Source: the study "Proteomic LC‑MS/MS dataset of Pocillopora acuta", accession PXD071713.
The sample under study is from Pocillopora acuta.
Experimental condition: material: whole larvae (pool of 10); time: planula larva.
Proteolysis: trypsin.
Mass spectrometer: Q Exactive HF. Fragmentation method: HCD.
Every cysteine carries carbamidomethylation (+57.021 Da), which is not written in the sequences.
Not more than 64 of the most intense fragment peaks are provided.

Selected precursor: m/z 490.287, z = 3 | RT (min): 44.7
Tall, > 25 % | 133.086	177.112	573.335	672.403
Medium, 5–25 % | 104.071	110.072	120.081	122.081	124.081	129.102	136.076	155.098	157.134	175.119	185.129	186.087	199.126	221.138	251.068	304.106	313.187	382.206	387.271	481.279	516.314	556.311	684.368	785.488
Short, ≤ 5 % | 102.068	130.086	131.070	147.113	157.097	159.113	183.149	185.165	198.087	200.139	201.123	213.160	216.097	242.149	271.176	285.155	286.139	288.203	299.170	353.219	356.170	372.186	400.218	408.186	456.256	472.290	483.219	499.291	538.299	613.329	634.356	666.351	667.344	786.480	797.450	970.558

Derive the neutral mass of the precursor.
1467.839 Da; that is (m/z − 1.00728) times 3.

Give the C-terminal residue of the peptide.
Arginine, symbol R.

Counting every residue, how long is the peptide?
14 amino acid residues.

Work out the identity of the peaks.
175.119 = y(1); 288.203 = y(2); 387.271 = y(3); 516.314 = y(4); 573.335 = y(5); 672.403 = y(6); 785.488 = y(7); 970.558 = y(9); 185.129 = b(2); 313.187 = b(3); 400.218 = b(4); 499.291 = b(5); 556.311 = b(6); 684.368 = b(7); 797.450 = b(8); 271.176 = y(2)-NH3; 634.356 = y(12)-NH3++; 382.206 = b(4)-H2O; 481.279 = b(5)-H2O; 538.299 = b(6)-H2O; 666.351 = b(7)-H2O; 667.344 = b(7)-NH3; 157.134 = a(2); 129.102 = internal-VG-CO; 157.097 = internal-VG; 185.165 = internal-IV-CO; 186.087 = internal-GQ; 198.087 = internal-QS-H2O; 213.160 = internal-IV; 216.097 = internal-QS; 242.149 = internal-LQ; 285.155 = internal-VGQ; 286.139 = internal-VGE; 299.170 = internal-GQI; 372.186 = internal-QSVG

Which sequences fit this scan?
  ALQSVGQIVGEVLR | 99%